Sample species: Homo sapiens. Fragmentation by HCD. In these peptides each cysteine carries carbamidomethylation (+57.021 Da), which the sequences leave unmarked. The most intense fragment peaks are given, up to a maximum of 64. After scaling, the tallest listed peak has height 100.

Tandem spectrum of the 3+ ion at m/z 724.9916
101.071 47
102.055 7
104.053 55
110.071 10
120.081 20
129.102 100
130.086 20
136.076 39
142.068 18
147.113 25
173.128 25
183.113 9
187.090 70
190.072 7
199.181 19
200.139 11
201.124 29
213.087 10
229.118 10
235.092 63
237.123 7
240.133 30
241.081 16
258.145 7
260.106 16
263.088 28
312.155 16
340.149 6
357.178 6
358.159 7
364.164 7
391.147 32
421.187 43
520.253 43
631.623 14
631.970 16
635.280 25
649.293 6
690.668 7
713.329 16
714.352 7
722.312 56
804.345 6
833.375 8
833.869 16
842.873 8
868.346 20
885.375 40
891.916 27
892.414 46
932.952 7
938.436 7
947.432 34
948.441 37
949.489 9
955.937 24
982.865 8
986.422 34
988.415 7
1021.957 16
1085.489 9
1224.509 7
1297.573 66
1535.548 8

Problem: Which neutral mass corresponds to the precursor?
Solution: It is 2171.953 Da, since (m/z − 1.00728) × 3 gives that value.

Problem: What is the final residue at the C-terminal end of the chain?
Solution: It is lysine (K).

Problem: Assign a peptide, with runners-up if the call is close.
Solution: MMQVEEKPDVTYSDVGGCK 99%

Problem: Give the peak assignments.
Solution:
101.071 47 imm. Q
102.055 7 imm. E
104.053 55 imm. M
110.071 10 n/a
120.081 20 n/a
129.102 100 y1-H2O
130.086 20 y1-NH3
136.076 39 imm. Y
142.068 18 n/a
147.113 25 y1
173.128 25 int(VT-CO)
183.113 9 int(VT-H2O)
187.090 70 n/a
190.072 7 n/a
199.181 19 n/a
200.139 11 n/a
201.124 29 int(VT)
213.087 10 int(PD)
229.118 10 int(VE)
235.092 63 a2
237.123 7 n/a
240.133 30 int(EK-H2O)
241.081 16 n/a
258.145 7 int(EK)
260.106 16 int(MQ)
263.088 28 b2
312.155 16 int(PDV)
340.149 6 int(VEE-H2O)
357.178 6 int(QVE)
358.159 7 int(VEE)
364.164 7 y3
391.147 32 b3
421.187 43 y4
520.253 43 y5
631.623 14 n/a
631.970 16 n/a
635.280 25 y6
649.293 6 y12++
690.668 7 n/a
713.329 16 y13++
714.352 7 n/a
722.312 56 y7
804.345 6 n/a
833.375 8 y15-H2O++
833.869 16 y15-NH3++
842.873 8 n/a
868.346 20 y8-NH3
885.375 40 y8
891.916 27 y16++
892.414 46 y16++ isotope
932.952 7 n/a
938.436 7 n/a
947.432 34 y17-NH3++
948.441 37 n/a
949.489 9 n/a
955.937 24 y17++
982.865 8 n/a
986.422 34 y9
988.415 7 n/a
1021.957 16 n/a
1085.489 9 y10
1224.509 7 n/a
1297.573 66 y12
1535.548 8 n/a

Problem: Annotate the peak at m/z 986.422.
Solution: mz=986.422; ion=y9; description=the last 9 residues (TYSDVGGCK), charge 1+

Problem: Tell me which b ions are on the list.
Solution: b2 and b3.

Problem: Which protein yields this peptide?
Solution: 26S proteasome regulatory subunit 7 (PSMC2, P35998), residues 163 to 181.